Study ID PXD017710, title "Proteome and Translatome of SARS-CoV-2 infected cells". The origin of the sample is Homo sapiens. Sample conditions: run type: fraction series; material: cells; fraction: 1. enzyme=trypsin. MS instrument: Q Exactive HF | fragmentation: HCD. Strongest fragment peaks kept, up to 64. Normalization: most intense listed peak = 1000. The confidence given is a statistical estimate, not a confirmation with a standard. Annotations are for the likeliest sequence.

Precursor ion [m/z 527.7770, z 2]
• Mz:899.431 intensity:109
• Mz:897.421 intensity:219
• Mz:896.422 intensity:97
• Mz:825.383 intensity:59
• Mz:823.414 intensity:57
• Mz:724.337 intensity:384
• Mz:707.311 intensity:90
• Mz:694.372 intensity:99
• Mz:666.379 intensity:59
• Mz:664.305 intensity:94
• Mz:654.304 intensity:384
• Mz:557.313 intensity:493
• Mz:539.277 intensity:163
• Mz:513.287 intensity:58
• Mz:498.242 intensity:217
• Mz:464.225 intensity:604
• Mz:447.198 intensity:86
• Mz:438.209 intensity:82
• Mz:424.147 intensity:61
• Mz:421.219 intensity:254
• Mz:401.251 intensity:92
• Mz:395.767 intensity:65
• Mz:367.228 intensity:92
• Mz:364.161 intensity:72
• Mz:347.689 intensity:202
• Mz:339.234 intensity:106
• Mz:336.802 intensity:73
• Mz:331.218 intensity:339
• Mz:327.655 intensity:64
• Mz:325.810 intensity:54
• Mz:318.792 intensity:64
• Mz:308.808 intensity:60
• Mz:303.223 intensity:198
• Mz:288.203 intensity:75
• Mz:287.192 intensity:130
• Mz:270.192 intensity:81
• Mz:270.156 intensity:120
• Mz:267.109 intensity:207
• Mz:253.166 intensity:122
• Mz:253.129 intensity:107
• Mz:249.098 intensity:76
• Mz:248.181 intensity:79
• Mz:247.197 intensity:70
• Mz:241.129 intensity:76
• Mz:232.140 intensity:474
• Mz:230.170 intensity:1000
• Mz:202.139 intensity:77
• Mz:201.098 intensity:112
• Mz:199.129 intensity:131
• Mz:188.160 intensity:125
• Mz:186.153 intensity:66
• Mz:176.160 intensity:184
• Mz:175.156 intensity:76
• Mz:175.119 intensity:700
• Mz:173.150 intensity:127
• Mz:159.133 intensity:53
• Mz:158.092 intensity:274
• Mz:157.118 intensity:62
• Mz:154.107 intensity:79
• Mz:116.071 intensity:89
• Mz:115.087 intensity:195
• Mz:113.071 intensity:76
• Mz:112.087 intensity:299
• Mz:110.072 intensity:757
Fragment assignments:
- 110.07: immonium H
- 112.09: immonium R-NH3
- 158.09: y1-NH3
- 175.12: y1
- 230.17: whole tag
- 232.14: y2
- 303.22: a1
- 331.22: b1
- 347.69: b4²⁺
- 364.16: internal PEH
- 498.24: y4
- 557.31: b3
- 666.38: a4
- 694.37: b4
- 707.31: y6-NH3
- 724.34: y6
- 823.41: b5
Sequences that fit: {"(tmt)-TPEHEGR": "95%"}
Modified residues: a TMT 6/10/11-plex tag on the N-terminus
Monoisotopic mass: 1053.5406 Da
Mass error: -1.1 ppm
Intensity explained: 51%
Bonds covered: 5 of 6
Protein match: Protein wntless homolog (WLS, Q5T9L3)
Observed mass: 1053.539 Da
Order not shown by the fragments: P2-E3